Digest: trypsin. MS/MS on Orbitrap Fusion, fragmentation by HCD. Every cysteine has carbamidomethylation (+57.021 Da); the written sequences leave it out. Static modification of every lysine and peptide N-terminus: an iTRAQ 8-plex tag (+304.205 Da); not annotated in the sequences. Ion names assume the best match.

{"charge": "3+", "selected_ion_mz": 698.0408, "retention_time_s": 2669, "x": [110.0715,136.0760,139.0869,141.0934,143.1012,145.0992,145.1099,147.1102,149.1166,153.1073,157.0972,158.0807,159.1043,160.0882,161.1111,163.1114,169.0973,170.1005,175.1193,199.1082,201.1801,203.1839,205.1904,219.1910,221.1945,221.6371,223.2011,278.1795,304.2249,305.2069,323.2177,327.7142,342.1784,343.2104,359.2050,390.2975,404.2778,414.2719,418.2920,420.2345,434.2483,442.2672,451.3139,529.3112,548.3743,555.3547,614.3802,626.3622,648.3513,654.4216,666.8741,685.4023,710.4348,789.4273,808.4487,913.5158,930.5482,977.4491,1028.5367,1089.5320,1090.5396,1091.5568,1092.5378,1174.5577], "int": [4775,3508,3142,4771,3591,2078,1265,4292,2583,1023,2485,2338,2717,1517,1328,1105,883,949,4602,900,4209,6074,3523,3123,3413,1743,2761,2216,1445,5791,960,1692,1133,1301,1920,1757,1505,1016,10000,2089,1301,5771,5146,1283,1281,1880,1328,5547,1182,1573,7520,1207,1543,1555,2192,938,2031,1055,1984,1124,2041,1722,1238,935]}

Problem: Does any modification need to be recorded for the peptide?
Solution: Yes, this peptide carries oxidation on M10.

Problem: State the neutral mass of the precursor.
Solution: 2091.101 Da = 3 × (m/z − 1.00728).

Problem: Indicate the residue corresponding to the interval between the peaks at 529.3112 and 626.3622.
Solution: The spacing comes out at 97.0510. That corresponds to proline (P), residue mass 97.0528.

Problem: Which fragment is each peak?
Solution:
m/z 442.2672: b1
m/z 626.3622: y6
m/z 110.0715: imm. H
m/z 175.1193: y1
m/z 136.0760: imm. Y
m/z 278.1795: b2²⁺
m/z 359.2050: y3
m/z 555.3547: b2
m/z 221.6371: b1²⁺
m/z 327.7142: b3²⁺
m/z 654.4216: b3
m/z 789.4273: y7
m/z 529.3112: y5
m/z 342.1784: y3-NH3
m/z 414.2719: a1

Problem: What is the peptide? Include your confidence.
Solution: HIVLSGGSTM(+15.99)YPGLPSR
Conf.: 99%

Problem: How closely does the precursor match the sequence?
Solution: The m/z calculates to 698.0436, so the error is -4.0 ppm.